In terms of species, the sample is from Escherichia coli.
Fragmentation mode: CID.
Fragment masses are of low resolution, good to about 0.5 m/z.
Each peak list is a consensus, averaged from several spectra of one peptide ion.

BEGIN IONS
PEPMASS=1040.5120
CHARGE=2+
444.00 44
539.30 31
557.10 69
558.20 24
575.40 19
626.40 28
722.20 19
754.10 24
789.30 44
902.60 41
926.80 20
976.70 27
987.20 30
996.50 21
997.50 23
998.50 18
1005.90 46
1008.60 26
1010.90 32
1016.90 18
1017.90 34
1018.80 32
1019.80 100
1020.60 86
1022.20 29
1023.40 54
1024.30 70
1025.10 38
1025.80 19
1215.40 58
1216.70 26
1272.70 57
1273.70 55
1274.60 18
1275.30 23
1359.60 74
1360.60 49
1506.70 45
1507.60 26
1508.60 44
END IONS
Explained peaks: y4 539.30, y5 +S 626.40, y6 +Y 789.30, y7 +I 902.60, y10 +PTD 1215.40, y11 +G 1272.70, y12 +S 1359.60, y13 +F 1506.70, y13²⁺ 754.10, y16²⁺ +MTL 926.80, y11+i 1273.70, y12+i 1360.60, y13+i 1507.60
Ranked matches: {"(ac)-SVMTLFSGPTDIYSHQVR": 0.99}
Formula: C92H142N24O29S
Theoretical neutral mass: 2079.0095 Da
Matched intensity: 36%
Bonds covered: 9 of 17
Protein: Stringent starvation protein A (sspA, P0ACA3)
Residues: 9-26